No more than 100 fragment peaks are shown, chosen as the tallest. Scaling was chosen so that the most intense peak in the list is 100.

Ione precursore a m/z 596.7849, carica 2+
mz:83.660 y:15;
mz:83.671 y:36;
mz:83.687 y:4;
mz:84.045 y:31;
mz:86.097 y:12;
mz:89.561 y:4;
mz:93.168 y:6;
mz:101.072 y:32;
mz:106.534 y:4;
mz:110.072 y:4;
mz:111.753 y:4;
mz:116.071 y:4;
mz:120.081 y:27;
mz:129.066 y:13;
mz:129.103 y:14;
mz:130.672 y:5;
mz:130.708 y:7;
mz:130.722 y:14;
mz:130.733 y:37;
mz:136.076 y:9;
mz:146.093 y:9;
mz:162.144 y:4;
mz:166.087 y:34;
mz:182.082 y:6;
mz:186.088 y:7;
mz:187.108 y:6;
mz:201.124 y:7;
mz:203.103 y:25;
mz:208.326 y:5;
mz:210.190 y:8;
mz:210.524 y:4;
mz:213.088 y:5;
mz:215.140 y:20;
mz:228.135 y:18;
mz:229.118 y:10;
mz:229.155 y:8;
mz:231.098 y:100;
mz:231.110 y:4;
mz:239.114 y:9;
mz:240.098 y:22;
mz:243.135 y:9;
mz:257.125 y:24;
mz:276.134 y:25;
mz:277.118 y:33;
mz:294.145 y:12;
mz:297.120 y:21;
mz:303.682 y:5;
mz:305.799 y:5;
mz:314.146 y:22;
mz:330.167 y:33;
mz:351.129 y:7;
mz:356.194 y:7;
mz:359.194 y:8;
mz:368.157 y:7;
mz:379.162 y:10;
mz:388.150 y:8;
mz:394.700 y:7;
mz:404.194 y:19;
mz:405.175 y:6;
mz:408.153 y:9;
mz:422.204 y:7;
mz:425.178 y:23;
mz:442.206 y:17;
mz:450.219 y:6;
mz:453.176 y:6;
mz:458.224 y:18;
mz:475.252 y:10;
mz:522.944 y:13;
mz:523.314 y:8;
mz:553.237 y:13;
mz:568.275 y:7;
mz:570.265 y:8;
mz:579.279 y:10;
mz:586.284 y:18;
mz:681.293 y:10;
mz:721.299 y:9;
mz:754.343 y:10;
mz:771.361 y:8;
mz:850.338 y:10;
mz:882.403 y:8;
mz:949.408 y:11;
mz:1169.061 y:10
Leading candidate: TEVQQGQQQF (prob. 99%)
Error: +2.7 ppm | Bonds covered: 7 of 9 | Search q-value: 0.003 | Taxon: Homo sapiens | Measured neutral mass: 1191.555 Da
Marked peaks:
- 84.045: immonium E-H2O
- 101.072: immonium Q
- 120.081: immonium F
- 166.087: y1
- 203.103: a2
- 213.088: b2-H2O
- 231.098: b2
- 276.134: y2-H2O
- 277.118: y2-NH3
- 294.145: y2
- 314.146: internal QQG
- 330.167: b3
- 356.194: internal VQQ
- 404.194: y3-H2O
- 405.175: y3-NH3
- 422.204: y3
- 442.206: internal QQGQ
- 458.224: b4
- 568.275: b5-H2O
- 586.284: b5
- 754.343: b7-NH3
- 771.361: b7
- 882.403: b8-NH3

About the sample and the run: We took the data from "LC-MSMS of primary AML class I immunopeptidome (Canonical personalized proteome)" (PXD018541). The sample was prepared from Homo sapiens. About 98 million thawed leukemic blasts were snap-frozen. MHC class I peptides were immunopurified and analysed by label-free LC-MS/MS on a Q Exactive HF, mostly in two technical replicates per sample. Enzyme: none (no digestion step). Measured on Q Exactive HF.